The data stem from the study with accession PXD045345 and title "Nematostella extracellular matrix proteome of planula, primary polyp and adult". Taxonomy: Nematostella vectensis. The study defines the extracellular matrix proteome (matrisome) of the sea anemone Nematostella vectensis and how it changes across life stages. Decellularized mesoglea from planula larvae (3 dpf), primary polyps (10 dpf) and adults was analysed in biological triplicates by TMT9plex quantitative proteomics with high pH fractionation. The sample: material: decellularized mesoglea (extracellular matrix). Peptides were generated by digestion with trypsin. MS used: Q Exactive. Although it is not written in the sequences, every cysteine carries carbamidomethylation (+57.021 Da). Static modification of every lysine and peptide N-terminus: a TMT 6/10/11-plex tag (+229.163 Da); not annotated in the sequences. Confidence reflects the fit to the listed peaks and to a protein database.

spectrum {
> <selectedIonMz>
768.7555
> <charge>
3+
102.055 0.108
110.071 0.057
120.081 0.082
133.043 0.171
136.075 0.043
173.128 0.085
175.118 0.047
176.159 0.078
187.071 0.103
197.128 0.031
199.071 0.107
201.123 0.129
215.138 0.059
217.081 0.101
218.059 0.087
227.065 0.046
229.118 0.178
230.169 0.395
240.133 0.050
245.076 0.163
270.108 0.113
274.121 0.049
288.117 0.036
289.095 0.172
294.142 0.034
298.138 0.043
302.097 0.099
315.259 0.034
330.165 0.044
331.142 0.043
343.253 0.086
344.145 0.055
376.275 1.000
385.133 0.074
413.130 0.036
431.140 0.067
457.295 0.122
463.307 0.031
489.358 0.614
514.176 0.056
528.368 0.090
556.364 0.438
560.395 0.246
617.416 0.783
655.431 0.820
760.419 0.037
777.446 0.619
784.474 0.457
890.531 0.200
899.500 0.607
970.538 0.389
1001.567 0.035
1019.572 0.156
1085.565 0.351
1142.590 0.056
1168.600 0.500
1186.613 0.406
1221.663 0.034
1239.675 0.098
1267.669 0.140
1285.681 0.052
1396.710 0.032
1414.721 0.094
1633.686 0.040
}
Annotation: {"376.275": "y1+", "489.358": "y2+", "560.395": "y3+", "617.416": "y4+", "777.446": "y5+", "890.531": "y6+", "1019.572": "y7+", "343.253": "b1+", "457.295": "b2+", "556.364": "b3+", "655.431": "b4+", "784.474": "b5+", "899.500": "b6+", "970.538": "b7+", "1085.565": "b8+", "1186.613": "b9+", "1285.681": "b10+", "1414.721": "b11+", "760.419": "y5-NH3+", "1001.567": "y7-H2O+", "1168.600": "b9-H2O+", "1267.669": "b10-H2O+", "1396.710": "b11-H2O+", "315.259": "a1+", "528.368": "a3+", "173.128": "int TV-CO", "187.071": "int DA", "199.071": "int DT-H2O", "201.123": "int TV", "217.081": "int DT", "218.059": "int CG", "227.065": "int ED-H2O", "229.118": "int VE", "245.076": "int ED", "270.108": "int ADT-H2O", "274.121": "int LC", "288.117": "int ADT", "289.095": "int CGA", "302.097": "int DAD", "330.165": "int TVE", "331.142": "int LCG", "344.145": "int VED", "431.140": "int EDAD", "102.055": "immonium E", "133.043": "immonium C(cam)", "230.169": "whole tag"}
Candidate sequences:
  INVVEDADTVELCGALK | 99%
Mods: only the fixed ones | Theoretical neutral mass: 2303.2448 Da | Precursor mass error: -0.1 ppm | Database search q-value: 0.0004 | Protein's organism: Nematostella vectensis